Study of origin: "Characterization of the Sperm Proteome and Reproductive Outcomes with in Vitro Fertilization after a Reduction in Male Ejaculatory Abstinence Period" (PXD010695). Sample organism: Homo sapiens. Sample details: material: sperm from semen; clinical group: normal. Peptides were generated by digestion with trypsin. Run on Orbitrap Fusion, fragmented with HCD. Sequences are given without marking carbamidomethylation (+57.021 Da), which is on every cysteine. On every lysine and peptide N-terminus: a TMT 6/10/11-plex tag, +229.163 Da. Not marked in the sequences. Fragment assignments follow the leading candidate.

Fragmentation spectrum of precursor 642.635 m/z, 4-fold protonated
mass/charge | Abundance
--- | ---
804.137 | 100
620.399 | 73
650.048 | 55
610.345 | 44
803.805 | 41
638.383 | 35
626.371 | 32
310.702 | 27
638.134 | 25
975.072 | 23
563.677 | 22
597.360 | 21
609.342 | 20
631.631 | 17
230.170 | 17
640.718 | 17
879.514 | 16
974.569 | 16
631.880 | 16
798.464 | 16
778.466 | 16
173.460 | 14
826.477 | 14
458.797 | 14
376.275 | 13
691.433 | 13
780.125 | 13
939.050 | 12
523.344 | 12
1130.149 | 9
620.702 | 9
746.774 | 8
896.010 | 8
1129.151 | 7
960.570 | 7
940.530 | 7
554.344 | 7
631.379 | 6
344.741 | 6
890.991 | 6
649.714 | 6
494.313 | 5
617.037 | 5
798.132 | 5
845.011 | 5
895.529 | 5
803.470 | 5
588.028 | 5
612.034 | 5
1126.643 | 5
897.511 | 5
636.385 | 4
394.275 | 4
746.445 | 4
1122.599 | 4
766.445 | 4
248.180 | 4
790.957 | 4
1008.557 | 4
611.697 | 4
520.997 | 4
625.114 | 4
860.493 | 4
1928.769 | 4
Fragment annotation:
ion	m/z
y1 +K	376.28
y2 +F	523.34
y3 +P	620.40
y3++	310.70
y4 +A	691.43
y5 +S	778.47
y6 +T	879.51
y7 +E	1008.56
y8 +N	1122.60
y10++ +TK	790.96
y11++ +A	826.48
y12++ +E	890.99
y13++ +V	940.53
y14+++ +K	746.45
b2++ +TK	344.74
b3++ +V	394.28
b4++ +E	458.80
b5++ +A	494.31
b9++	845.01
b9+++	563.68
b10++ +T	895.53
b10+++	597.36
b11++ +S	939.05
b11+++	626.37
b12++ +A	974.57
b12+++	650.05
prec-H2O++++	638.13
prec-NH3++++	638.38
cleaved tag	230.17
y14+++ 13C	746.77
b12++ 13C	975.07
Interpretation: TKVEATKNETSAPFK - 0.99
Mods: only the fixed ones
Molecular formula: C104[13C]16H199N23[15N]4O33
Share of listed intensity explained: 55%
Bonds covered: 13 of 14
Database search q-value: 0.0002
Taxon: Homo sapiens
Neutral mass: 2566.511 Da
Order taken from the database: T6-K7